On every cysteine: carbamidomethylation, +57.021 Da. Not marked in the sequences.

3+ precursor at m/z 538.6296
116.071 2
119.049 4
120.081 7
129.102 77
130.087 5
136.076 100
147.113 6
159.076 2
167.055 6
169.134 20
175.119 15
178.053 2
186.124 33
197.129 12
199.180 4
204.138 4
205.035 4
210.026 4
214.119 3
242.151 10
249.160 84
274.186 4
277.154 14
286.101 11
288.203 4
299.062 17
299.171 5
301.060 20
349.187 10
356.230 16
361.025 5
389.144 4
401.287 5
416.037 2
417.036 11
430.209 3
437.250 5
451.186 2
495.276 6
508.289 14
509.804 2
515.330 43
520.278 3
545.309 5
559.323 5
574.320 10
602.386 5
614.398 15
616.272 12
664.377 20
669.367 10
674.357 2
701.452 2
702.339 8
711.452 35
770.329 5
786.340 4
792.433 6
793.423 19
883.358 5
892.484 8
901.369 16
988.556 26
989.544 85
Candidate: YIYGKPVQ[Deamidated]GVAYVR
How sure: near certain, 99%
Mods: deamidation on Q8; Elemental formula: C77H116N18O20; Calculated mass: 1612.8613 Da; Cleavages seen: 10 of 13; Measured neutral mass: 1612.867 Da; Residues the ladder does not order: Y1-I2, Y3-G4, G9-V10
Fragment assignments: 175.119 = y1 +R | 274.186 = y2 +V | 437.250 = y3 +Y | 508.289 = y4 +A | 664.377 = y6 +GV | 793.423 = y7 +Q[Deamidated] | 892.484 = y8 +V | 989.544 = y9 +P | 495.276 = y9^2 | 559.323 = y10^2 +K | 669.367 = y12^2 +YG | 277.154 = b2 +YI | 249.160 = a2 | 169.134 = internal-PV-CO | 186.124 = internal-GK | 197.129 = internal-PV | 349.187 = internal-YGK | 136.076 = imm Y

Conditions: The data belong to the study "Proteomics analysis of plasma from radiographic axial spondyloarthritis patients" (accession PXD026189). Organism of origin: Homo sapiens. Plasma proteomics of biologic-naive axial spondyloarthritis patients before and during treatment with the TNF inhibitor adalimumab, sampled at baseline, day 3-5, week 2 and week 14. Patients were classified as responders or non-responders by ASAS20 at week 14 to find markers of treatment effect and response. The digesting enzyme was trypsin. Measurements were performed with Q Exactive HF as the instrument.